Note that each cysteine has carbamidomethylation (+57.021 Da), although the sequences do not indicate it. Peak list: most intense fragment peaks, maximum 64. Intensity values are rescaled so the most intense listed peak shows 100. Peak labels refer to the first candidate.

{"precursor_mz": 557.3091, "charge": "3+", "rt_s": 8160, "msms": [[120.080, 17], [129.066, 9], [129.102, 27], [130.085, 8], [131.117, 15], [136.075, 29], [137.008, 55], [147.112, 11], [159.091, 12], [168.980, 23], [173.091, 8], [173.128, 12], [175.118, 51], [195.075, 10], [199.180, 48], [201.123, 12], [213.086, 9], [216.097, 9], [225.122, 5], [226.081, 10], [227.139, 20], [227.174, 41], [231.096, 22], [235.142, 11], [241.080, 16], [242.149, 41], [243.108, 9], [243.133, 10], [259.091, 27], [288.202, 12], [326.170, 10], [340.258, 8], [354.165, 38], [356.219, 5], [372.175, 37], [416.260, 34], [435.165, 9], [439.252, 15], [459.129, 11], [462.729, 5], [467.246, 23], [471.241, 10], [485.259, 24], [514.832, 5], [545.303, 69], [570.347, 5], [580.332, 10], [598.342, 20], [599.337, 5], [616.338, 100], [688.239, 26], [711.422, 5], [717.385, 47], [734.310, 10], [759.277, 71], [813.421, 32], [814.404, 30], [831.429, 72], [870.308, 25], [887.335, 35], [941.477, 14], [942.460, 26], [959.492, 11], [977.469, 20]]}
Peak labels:
616.338 → y5
831.429 → y7
545.303 → y4
175.118 → y1
199.180 → LL-28 internal
717.385 → y6
242.149 → LQ internal
227.174 → LL internal
354.165 → b3-18
372.175 → b3
416.260 → y3
813.421 → y7-18
814.404 → y7-17
259.091 → b2
942.460 → y8-17
485.259 → b4
467.246 → b4-18
231.096 → a2
598.342 → b5
241.080 → b2-18
941.477 → y8-18
288.202 → y2
959.492 → y8
471.241 → y8-18(2+)
243.133 → EL internal
580.332 → b5-18
243.108 → QN internal
216.097 → NT internal
340.258 → LLL internal
173.091 → TA internal
711.422 → b6
570.347 → a5
225.122 → EL-18 internal
356.219 → ELL internal
Best hit: EELLLLQNTAEQLR, confident
Chemical formula: C72H124N20O25
Theoretical neutral mass: 1668.9046 Da
Error: +0.5 ppm
Explained intensity: 63%
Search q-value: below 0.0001
Precursor neutral mass: 1668.905 Da

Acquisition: The study covers Macaca mulatta and Rattus norvegicus. The proteins underwent trypsin digestion. MS/MS acquired on Q Exactive.